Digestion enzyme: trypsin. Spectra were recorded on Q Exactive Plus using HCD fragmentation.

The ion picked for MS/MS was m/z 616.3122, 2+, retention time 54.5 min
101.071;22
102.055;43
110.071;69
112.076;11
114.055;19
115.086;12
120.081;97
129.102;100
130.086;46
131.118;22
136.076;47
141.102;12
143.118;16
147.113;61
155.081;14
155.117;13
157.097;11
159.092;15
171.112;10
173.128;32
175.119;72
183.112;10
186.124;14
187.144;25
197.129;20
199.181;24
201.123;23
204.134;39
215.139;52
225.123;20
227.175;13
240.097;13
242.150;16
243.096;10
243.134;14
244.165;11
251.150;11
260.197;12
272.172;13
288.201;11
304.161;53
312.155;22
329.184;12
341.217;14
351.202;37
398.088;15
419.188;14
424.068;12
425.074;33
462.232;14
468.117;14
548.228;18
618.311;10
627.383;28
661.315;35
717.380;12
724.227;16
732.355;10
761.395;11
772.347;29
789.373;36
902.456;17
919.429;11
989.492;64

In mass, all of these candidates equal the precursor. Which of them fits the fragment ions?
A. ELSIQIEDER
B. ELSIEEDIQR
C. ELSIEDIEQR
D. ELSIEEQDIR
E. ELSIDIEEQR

Option A. For the b and y ions, the match counts are 9 for A, 5 for B, 5 for C, 6 for D and 5 for E.

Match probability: 99%
Ion assignments: 101.071 is Imm-Q | 102.055 is a1 | 175.119 is y1 | 215.139 is a2 | 225.123 is b2-H2O | 243.134 is b2 | 304.161 is y2 | 312.155 is b3-H2O | 329.184 is internal-SIQ | 419.188 is y3 | 548.228 is y4 | 661.315 is y5 | 772.347 is y6-NH3 | 789.373 is y6 | 902.456 is y7 | 989.492 is y8